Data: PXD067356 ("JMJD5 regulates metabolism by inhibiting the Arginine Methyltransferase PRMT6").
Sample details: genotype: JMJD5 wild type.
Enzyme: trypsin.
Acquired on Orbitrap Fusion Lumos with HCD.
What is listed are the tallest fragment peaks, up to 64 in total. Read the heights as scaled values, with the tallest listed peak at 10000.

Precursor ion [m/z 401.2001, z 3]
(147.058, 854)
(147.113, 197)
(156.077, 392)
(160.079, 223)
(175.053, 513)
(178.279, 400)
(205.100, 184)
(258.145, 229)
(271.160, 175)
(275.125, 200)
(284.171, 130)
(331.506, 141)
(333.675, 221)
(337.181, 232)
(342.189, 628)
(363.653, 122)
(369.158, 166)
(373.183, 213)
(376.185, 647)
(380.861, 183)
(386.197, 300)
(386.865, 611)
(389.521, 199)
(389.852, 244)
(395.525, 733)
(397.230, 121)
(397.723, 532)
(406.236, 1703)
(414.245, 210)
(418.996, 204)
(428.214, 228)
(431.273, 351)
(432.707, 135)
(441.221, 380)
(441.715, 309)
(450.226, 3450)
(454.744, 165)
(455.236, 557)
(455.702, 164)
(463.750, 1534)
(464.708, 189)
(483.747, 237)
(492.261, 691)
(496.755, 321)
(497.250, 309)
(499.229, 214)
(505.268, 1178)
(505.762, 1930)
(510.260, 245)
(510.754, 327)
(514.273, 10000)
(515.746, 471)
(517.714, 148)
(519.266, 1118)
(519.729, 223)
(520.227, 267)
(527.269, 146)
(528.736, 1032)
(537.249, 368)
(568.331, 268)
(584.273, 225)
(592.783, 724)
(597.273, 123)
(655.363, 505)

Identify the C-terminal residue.
It is lysine (K).

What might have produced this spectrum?
- [+43.0058]-MTDRSHRQK (prob. 0.90)

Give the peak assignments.
y1: 147.113
y3: 431.273
y4: 568.331
y5: 655.363
y6^2: 406.236
y6^3: 271.160
y7^2: 463.750
y8^2: 514.273
b1: 175.053
y2-NH3: 258.145
y3-NH3: 414.245
y6-H2O^2: 397.230
y6-NH3^2: 397.723
y7-H2O^2: 454.744
y7-NH3^2: 455.236
y8-H2O^2: 505.268
y8-NH3^2: 505.762
b7-NH3^2: 455.702
b8-NH3^2: 519.729
a1: 147.058
p-NH3^3: 395.525
int(TDR): 373.183
b8-NH3^2 13C: 520.227